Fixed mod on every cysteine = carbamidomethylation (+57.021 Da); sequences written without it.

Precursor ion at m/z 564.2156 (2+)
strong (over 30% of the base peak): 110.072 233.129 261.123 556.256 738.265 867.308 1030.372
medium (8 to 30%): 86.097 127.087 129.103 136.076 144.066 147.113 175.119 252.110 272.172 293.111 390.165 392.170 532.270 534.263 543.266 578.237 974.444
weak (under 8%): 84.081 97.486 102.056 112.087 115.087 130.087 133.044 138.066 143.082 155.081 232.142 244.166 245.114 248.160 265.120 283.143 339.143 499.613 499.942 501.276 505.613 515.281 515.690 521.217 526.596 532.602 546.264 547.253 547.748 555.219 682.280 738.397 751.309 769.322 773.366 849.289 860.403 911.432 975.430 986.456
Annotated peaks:
233.129 → a2+
867.308 → y7+
1030.372 → y8+
738.265 → y6+
261.123 → b2+
578.237 → y5+
390.165 → b3+
136.076 → imm(Y)
175.119 → y1+
392.170 → y3+
293.111 → internal-YE
849.289 → y7-H2O+
232.142 → y2+
265.120 → internal-YE-CO
521.217 → y4+
133.044 → imm(C(cam))
102.056 → imm(E)
112.087 → imm(R-NH3)
515.690 → y8++
Putative IDs: {"PYECGECGR": "almost certain"}
Modifications: only the fixed ones
Error: -0.5 ppm
Protein match: Zinc finger protein 250 (ZNF250, P15622)
Organism: Homo sapiens

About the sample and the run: The sample was sourced from Homo sapiens. Enzymatic digestion was performed using trypsin. Peptides were fragmented with HCD.